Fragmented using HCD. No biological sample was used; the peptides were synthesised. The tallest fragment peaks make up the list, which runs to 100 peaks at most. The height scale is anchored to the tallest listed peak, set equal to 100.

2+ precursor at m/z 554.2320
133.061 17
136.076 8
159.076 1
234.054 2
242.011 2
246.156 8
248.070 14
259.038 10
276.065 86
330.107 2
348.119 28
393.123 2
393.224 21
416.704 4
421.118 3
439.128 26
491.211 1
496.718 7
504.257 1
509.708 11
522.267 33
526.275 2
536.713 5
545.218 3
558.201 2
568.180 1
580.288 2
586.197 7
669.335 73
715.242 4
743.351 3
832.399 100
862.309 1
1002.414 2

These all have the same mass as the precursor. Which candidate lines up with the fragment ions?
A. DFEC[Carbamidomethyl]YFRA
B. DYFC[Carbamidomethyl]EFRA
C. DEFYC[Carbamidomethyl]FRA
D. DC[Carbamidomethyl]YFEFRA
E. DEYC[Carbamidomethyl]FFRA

D = DC[Carbamidomethyl]YFEFRA. Counting the matched b and y ions gives 6 for A, 8 for B, 6 for C, 13 for D and 7 for E.

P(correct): 99%
Peak assignments:
- y6, 832.399
- b2, 276.065
- y5, 669.335
- y4, 522.267
- b3, 439.128
- y3, 393.224
- a2, 248.070
- b7++, 509.708
- imm Y, 136.076
- y2, 246.156
- y7++, 496.718
- b4, 586.197
- b5, 715.242
- y6++, 416.704
- b3-H2O, 421.118
- a4, 558.201
- FEFR internal, 580.288
- b4-H2O, 568.180
- b6, 862.309
- y4-H2O, 504.257